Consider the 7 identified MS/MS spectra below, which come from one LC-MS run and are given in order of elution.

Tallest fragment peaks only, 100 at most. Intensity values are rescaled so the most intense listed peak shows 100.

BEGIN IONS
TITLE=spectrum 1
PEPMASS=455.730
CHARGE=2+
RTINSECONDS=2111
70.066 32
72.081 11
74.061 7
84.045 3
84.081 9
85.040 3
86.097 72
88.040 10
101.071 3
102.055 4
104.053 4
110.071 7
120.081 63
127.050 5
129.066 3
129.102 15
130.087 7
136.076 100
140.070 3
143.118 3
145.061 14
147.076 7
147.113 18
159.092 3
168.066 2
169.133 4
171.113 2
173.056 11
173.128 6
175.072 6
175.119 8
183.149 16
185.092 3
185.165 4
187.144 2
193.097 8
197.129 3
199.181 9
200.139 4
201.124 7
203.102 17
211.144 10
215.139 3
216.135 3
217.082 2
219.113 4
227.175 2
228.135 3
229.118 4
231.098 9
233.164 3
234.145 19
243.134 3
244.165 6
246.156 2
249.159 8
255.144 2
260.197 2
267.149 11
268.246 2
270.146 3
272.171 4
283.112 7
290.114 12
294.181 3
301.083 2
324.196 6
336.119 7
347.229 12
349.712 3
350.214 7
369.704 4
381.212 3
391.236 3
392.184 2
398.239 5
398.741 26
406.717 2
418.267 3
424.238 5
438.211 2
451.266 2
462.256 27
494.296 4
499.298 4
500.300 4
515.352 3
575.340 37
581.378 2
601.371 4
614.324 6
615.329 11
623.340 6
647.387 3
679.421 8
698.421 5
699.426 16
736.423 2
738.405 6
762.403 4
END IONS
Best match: DGYLDLSK
Confidence in the match: confident, 99%
Runners-up: nothing close
Theoretical neutral mass: 909.4444 Da; Share of listed intensity explained: 42%
Annotated peaks: 136.08 -> Imm-Y; 86.10 -> Imm-L/I; 575.34 -> y5; 462.26 -> y4; 234.15 -> y2; 147.11 -> y1; 129.10 -> y1-H2O; 145.06 -> a2; 347.23 -> y3; 173.06 -> b2; 88.04 -> a1; 84.08 -> Imm-K-NH3; 336.12 -> b3; 130.09 -> y1-NH3; 738.41 -> y6; 369.70 -> y6++; 216.14 -> y2-H2O; 392.18 -> internal YLD

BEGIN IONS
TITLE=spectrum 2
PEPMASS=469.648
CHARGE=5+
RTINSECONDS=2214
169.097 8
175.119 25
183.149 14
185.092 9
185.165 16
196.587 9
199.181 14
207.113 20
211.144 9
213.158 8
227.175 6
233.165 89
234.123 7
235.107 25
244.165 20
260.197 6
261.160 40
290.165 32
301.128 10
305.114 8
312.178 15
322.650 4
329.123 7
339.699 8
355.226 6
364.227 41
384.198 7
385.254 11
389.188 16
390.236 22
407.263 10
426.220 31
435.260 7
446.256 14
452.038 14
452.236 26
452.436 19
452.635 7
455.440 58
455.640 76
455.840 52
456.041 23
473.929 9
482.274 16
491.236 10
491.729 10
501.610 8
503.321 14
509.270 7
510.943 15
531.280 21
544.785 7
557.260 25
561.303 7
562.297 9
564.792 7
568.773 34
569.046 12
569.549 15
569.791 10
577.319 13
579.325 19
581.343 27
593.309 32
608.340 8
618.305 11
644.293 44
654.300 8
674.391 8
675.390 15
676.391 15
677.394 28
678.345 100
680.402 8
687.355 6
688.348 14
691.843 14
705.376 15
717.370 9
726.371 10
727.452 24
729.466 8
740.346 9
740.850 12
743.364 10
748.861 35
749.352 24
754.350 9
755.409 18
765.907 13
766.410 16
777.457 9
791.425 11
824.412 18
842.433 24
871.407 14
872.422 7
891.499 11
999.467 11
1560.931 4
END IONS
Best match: APIRPDVVNFVHQQVSMNHR
Confidence in the match: confident, 99%
Runners-up: nothing close
Theoretical neutral mass: 2343.2019 Da; Share of listed intensity explained: 38%
Annotated peaks: 678.35 -> b18+++; 455.64 -> y19^5 isotope; 455.44 -> y19^5; 455.84 -> y19^5 2nd isotope; 644.29 -> y5; 748.86 -> y12++; 568.77 -> y9++; 426.22 -> y3; 175.12 -> y1; 557.26 -> y4; 456.04 -> y19^5 3rd isotope; 579.33 -> internal PIRPD; 482.27 -> internal IRPD; 312.18 -> y2; 691.84 -> y11++; 688.35 -> y17+++; 740.85 -> y12-NH3++ isotope; 618.31 -> y10++; 999.47 -> y8; 743.36 -> y6; 491.73 -> y8-NH3++; 491.24 -> y8-H2O++; 740.35 -> y12-NH3++; 169.10 -> b2; 322.65 -> y5++

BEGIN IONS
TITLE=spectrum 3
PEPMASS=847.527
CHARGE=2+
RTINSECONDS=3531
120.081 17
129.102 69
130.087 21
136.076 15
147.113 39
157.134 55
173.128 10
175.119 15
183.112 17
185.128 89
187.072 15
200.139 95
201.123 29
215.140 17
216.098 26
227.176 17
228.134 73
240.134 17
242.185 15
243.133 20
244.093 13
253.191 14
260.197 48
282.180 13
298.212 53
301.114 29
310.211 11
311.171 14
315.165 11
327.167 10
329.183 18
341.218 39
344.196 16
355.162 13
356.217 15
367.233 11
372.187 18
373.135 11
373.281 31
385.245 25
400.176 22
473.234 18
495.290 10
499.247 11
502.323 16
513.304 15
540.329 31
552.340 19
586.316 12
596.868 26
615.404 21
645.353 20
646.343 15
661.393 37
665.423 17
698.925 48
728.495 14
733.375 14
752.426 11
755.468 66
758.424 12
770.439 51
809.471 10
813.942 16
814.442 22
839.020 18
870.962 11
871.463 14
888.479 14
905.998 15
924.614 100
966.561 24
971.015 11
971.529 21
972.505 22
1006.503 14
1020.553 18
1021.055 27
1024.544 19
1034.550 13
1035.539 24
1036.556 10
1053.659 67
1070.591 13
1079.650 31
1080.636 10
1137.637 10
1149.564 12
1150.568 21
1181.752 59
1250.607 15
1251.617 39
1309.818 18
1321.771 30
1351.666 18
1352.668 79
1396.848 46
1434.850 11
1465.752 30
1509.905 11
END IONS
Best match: AIISQKEPVILEILK
Confidence in the match: confident, 99%
Runners-up: nothing close
Theoretical neutral mass: 1693.0390 Da; Share of listed intensity explained: 58%
Annotated peaks: 924.61 -> y8; 185.13 -> b2; 129.10 -> y1-H2O; 1053.66 -> y9; 755.47 -> y13++; 1181.75 -> y10; 157.13 -> a2; 298.21 -> b3; 770.44 -> b7; 260.20 -> y2; 698.93 -> y12++; 1396.85 -> y12; 147.11 -> y1; 661.39 -> b12++; 540.33 -> b10++; 1079.65 -> b10; 373.28 -> y3; 1321.77 -> b12; 201.12 -> internal IS; 216.10 -> internal SQ; 596.87 -> b11++; 385.25 -> b4; 966.56 -> b9; 130.09 -> y1-NH3; 615.40 -> y5; 243.13 -> internal LE; 552.34 -> internal PVILE; 839.02 -> parent-NH3++; 1309.82 -> y11; 329.18 -> internal ISQ; 473.23 -> internal SQKE; 215.14 -> internal LE-CO; 183.11 -> internal IS-H2O; 665.42 -> internal PVILEI; 227.18 -> internal II; 502.32 -> y4; 344.20 -> internal SQK; 513.30 -> b5; 356.22 -> internal ILE; 242.19 -> y2-H2O; 311.17 -> internal ISQ-H2O; 728.50 -> y6; 752.43 -> b7-H2O; 367.23 -> b4-H2O; 310.21 -> internal PVI; 1434.85 -> b13; 495.29 -> b5-H2O; 173.13 -> internal IS-CO

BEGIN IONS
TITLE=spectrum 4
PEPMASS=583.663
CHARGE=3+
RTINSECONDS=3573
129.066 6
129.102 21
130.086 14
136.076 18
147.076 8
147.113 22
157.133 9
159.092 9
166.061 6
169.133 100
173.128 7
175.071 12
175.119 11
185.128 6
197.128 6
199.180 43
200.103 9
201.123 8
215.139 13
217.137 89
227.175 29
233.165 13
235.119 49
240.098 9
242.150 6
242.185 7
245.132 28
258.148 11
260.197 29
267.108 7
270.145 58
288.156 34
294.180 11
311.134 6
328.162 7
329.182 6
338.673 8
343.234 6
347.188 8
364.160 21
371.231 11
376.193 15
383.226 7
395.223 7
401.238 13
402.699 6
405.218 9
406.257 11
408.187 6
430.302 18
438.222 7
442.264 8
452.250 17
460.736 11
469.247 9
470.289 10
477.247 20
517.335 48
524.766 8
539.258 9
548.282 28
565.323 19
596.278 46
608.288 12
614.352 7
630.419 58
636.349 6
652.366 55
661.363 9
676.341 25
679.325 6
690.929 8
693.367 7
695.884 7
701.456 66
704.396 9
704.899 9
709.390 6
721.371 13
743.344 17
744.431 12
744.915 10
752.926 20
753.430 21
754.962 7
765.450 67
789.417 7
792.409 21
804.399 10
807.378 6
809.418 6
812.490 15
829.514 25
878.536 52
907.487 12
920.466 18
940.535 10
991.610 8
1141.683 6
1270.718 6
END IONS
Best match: LMPHELAQQALSGILK
Confidence in the match: confident, 99%
Runners-up: nothing close
Theoretical neutral mass: 1747.9655 Da; Share of listed intensity explained: 41%
Annotated peaks: 217.14 -> a2; 701.46 -> y7; 630.42 -> y6; 517.34 -> y5; 260.20 -> y2; 548.28 -> internal PHELA; 245.13 -> b2; 676.34 -> internal PHELAQ; 829.51 -> y8; 147.11 -> y1; 792.41 -> b7; 753.43 -> y14++ isotope; 364.16 -> internal PHE; 129.10 -> y1-H2O; 752.93 -> y14++; 477.25 -> internal PHEL; 430.30 -> y4; 920.47 -> b8; 812.49 -> y8-NH3; 130.09 -> y1-NH3; 721.37 -> b6; 608.29 -> b5; 371.23 -> internal LSGI; 406.26 -> y8-H2O++; 460.74 -> b8++; 470.29 -> y9-H2O++; 704.90 -> y13++ isotope; 704.40 -> y13++; 524.77 -> b9++; 695.88 -> y13-NH3++; 328.16 -> internal AQQ; 242.19 -> y2-H2O; 329.18 -> internal ALSG; 1141.68 -> y11
Probably co-isolated: LIAWYDNEFGYSNR/3 at m/z 583.27, with 175.12 -> y1; 227.18 -> b2; 376.19 -> y3; 539.26 -> y4; 596.28 -> y5; 743.34 -> y6

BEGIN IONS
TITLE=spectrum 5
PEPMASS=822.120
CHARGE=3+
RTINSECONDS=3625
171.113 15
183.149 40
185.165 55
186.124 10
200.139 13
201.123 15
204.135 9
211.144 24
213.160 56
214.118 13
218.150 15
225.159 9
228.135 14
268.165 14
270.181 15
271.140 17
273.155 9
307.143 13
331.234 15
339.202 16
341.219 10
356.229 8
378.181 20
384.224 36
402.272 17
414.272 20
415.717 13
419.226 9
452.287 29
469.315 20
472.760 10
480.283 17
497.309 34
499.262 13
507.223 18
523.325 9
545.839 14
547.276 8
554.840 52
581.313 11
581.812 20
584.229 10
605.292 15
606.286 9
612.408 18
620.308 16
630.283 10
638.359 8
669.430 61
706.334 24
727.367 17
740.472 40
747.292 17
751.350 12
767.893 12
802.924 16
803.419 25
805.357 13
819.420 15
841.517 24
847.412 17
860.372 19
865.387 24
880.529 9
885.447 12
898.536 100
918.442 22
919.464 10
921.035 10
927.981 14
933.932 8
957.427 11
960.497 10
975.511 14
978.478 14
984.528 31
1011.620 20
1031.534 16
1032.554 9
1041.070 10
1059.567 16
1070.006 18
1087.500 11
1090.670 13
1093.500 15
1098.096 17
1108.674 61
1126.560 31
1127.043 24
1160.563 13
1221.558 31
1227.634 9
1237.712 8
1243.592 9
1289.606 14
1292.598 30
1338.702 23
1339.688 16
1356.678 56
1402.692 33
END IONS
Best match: LGVNIIYSHETEPLGTAGPIALAK
Confidence in the match: confident, 99%
Runners-up: nothing close
Theoretical neutral mass: 2463.3373 Da; Share of listed intensity explained: 51%
Annotated peaks: 898.54 -> y10; 669.43 -> y7; 1108.67 -> y12; 1356.68 -> b12; 554.84 -> y12++; 740.47 -> y8; 183.15 -> internal PL-CO; 384.22 -> b4; 497.31 -> b5; 984.53 -> y19++; 803.42 -> b15-H2O++; 841.52 -> y9; 211.14 -> internal PL; 469.32 -> a5; 1011.62 -> y11; 612.41 -> y6; 1098.10 -> y21++; 271.14 -> internal GVN; 727.37 -> b13++; 480.28 -> b5-NH3; 402.27 -> y4; 339.20 -> internal AGPI; 171.11 -> b2; 270.18 -> b3; 201.12 -> y2-NH3; 218.15 -> y2; 331.23 -> y3; 927.98 -> y18++; 975.51 -> b19++; 228.14 -> internal NI; 545.84 -> y12-H2O++; 268.17 -> internal PLG; 200.14 -> y2-H2O; 1090.67 -> y12-H2O; 214.12 -> internal VN; 186.12 -> internal VN-CO; 1041.07 -> y20++; 341.22 -> internal NII; 919.46 -> y18-NH3++; 1032.55 -> y20-NH3++; 880.53 -> y10-H2O; 1227.63 -> b11; 1237.71 -> y13; 356.23 -> a4

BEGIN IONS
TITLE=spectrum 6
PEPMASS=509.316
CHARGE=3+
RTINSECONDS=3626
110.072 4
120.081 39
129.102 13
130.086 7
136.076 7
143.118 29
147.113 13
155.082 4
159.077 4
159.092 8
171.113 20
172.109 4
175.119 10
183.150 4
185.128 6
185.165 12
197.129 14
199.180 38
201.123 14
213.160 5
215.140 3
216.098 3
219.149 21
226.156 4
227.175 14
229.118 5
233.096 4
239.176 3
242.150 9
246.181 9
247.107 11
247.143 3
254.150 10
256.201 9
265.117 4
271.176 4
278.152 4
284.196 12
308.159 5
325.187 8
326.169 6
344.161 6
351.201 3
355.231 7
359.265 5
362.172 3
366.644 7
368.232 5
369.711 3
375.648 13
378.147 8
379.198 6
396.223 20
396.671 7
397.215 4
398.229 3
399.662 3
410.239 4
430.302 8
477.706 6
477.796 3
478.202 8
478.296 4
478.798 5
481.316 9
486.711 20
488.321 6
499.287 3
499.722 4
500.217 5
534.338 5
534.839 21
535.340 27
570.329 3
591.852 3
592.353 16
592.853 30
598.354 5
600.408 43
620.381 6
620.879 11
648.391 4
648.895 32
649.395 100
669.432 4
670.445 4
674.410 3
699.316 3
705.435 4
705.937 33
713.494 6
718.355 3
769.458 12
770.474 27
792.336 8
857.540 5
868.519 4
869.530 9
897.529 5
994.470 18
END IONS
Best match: VALVTGGASGIGLAIVK
Confidence in the match: confident, 99%
Runners-up: nothing close
Theoretical neutral mass: 1524.9239 Da; Share of listed intensity explained: 18%
Annotated peaks: 600.41 -> y6; 143.12 -> a2; 171.11 -> b2; 147.11 -> y1; 129.10 -> y1-H2O; 284.20 -> b3; 246.18 -> y2; 256.20 -> a3; 430.30 -> y4; 130.09 -> y1-NH3; 713.49 -> y7; 857.54 -> y9; 598.35 -> b7; 359.27 -> y3

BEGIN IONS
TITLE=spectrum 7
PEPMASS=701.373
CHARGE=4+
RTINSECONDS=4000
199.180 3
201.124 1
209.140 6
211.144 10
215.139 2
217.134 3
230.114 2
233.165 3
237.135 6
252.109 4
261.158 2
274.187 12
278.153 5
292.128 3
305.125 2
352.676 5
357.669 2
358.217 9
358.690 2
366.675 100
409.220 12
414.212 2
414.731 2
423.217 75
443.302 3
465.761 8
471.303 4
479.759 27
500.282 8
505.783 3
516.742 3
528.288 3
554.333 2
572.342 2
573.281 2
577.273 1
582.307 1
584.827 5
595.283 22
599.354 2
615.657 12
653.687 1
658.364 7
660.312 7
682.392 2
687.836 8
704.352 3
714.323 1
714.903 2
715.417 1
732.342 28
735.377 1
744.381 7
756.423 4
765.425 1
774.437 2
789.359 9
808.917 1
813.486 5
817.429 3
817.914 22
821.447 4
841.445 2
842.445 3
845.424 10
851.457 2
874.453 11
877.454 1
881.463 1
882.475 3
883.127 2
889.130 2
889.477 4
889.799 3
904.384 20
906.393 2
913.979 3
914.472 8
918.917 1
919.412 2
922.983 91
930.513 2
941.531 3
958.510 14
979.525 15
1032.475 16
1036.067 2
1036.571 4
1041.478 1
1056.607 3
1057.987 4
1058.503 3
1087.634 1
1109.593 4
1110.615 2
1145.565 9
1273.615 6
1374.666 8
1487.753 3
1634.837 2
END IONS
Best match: HNTIEHLLPLFLTQLKDEC(+57.02)PEVR
Confidence in the match: confident, 99%
Runners-up: nothing close
Theoretical neutral mass: 2801.4534 Da; Share of listed intensity explained: 81%
Annotated peaks: 366.68 -> b6++; 922.98 -> y15++; 423.22 -> b7++; 732.34 -> b6; 479.76 -> b8++; 817.91 -> y13++; 595.28 -> b5; 904.38 -> y7; 1032.48 -> y8; 979.53 -> y16++; 958.51 -> b8; 274.19 -> y2; 615.66 -> y15+++; 874.45 -> y14++; 211.14 -> internal LP; 845.42 -> b7; 1145.57 -> y9; 789.36 -> y6; 1374.67 -> y11; 500.28 -> y4; 687.84 -> y11++; 914.47 -> y15-NH3++; 744.38 -> y12++; 658.36 -> b11++; 660.31 -> y5; 1273.62 -> y10; 584.83 -> b10++; 252.11 -> b2; 756.42 -> b13-H2O++; 1036.57 -> y17++ isotope; 941.53 -> b16-NH3++; 817.43 -> a7; 704.35 -> a6; 913.98 -> y15-H2O++; 528.29 -> b9++; 1487.75 -> y12; 233.17 -> internal LF-CO; 516.74 -> y8++; 572.34 -> internal PLFLT; 889.13 -> y22+++; 1036.07 -> y17++; 357.67 -> b6-H2O++; 414.21 -> b7-H2O++; 261.16 -> internal LF; 714.90 -> b12++; 215.14 -> internal TI; 230.11 -> internal TQ; 930.51 -> a8; 573.28 -> y9++; 765.43 -> b13++; 577.27 -> b5-H2O; 735.38 -> y12-H2O++

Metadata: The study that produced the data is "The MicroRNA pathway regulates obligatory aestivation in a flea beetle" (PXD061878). Sample: Psylliodes chrysocephalus. Sample conditions: material: whole body, adult females (pool of 4). Digested with trypsin. Note that the data were acquired on Q Exactive with HCD fragmentation.